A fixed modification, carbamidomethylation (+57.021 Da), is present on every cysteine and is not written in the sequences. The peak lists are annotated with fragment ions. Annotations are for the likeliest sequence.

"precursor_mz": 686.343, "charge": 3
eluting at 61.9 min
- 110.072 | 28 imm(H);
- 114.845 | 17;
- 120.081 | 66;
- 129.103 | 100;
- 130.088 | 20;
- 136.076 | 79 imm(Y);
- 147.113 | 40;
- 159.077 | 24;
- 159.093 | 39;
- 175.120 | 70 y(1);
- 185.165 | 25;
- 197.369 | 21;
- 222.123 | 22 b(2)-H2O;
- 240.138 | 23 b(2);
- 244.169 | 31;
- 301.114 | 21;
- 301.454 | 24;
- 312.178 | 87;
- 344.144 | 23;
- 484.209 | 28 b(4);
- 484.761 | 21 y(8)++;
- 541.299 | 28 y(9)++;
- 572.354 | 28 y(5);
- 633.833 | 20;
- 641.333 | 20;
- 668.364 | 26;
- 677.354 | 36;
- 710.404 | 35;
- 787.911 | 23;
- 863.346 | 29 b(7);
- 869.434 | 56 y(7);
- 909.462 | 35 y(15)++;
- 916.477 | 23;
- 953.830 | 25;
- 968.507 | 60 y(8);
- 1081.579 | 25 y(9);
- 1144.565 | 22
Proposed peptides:
  (pyro)-QKEDSYEIIVCHANVIR | 0.99
PTMs: cyclisation to pyroglutamate on the N-terminus
Share of listed intensity explained: 41%
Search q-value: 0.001
Taxon: Danio rerio
Precursor neutral mass: 2056.007 Da
Residues whose order the peaks leave open: Q1-K2, E3-D4, S5-E7, C11-H12, A13-I16

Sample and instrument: The sample was sourced from Danio rerio. The sample: material: gastrointestinal tract. The peptides result from digestion with trypsin. Run on Q Exactive HF, fragmented with HCD.